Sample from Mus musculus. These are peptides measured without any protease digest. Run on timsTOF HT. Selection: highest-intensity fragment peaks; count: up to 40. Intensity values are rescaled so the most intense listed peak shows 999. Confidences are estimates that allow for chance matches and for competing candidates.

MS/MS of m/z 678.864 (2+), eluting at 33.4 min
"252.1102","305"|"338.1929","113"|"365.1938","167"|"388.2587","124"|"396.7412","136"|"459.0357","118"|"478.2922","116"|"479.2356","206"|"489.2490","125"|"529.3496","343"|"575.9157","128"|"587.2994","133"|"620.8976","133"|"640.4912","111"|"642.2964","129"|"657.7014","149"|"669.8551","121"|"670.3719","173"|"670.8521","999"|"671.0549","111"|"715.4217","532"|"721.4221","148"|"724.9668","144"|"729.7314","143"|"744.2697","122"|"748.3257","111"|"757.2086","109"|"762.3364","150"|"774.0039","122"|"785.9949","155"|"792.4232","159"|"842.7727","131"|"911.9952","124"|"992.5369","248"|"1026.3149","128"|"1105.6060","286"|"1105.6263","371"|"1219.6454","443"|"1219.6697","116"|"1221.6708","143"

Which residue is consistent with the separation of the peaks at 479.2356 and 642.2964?
The difference is 163.0608, which corresponds to tyrosine (Y), residue mass 163.0633.

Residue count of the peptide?
Its length is 10 residues.

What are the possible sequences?
HNLNYWQLLR (0.99)

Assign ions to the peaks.
ion	m/z
b2	252.1102
b3	365.1938
b4	479.2356
y4	529.3496
b5	642.2964
prec-H2O²⁺	669.8551
y5	715.4217
y7	992.5369
y8	1105.6060
y9	1219.6697

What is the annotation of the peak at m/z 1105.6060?
m/z 1105.6060 is assigned as y8, that is, the last 8 residues (LNYWQLLR), charge 1+.

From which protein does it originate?
Peroxisomal carnitine O-octanoyltransferase (Crot, Q9DC50), residues 131 to 140.

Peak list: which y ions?
y4, y5, y7, y8 and y9.